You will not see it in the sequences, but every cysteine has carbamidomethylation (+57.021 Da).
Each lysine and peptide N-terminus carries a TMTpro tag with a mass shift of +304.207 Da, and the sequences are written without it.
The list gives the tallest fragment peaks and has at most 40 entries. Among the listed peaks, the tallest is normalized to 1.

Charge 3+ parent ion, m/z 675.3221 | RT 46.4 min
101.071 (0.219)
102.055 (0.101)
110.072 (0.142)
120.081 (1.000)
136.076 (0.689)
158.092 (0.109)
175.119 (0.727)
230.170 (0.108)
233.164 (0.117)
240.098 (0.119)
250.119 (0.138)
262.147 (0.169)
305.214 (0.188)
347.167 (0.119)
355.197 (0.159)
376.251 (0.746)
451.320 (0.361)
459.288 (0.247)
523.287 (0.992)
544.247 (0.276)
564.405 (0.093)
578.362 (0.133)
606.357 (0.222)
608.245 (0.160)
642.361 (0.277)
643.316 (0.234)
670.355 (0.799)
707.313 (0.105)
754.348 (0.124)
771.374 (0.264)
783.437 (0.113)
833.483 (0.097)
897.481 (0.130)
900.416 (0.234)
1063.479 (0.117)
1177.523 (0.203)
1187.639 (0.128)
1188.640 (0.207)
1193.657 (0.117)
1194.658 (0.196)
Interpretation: AM[+15.9949]FINYEQVNM[+15.9949]GDR (near certain, 99%)
Modified residues: oxidation on M2 and oxidation on M11
Formula: C80[13C]7H135N21[15N]2O28S2
Monoisotopic mass: 2022.9464 Da
Mass error: -0.9 ppm
Observed mass: 2022.944 Da
Order not shown by the fragments: Y6-Q8, N10-M11, G12-D13
Annotation:
* 175.119 = y1
* 347.167 = y3
* 608.245 = y5
* 707.313 = y6
* 376.251 = b1
* 523.287 = b2
* 670.355 = b3
* 783.437 = b4
* 897.481 = b5
* 158.092 = y1-NH3
* 544.247 = y5-CH4SO
* 643.316 = y6-CH4SO
* 771.374 = y7-CH4SO
* 900.416 = y8-CH4SO
* 1063.479 = y9-CH4SO
* 1177.523 = y10-CH4SO
* 459.288 = b2-CH4SO
* 606.357 = b3-CH4SO
* 833.483 = b5-CH4SO
* 642.361 = a3
* 101.071 = immonium Q
* 102.055 = immonium E
* 120.081 = immonium F
* 136.076 = immonium Y
* 305.214 = intact tag

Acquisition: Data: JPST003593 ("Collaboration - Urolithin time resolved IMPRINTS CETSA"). Sample origin: Homo sapiens. Sample details: strain: HEK293; material: cells; fraction: 8. The protease used was trypsin. Instrument: Q Exactive; fragmentation: HCD.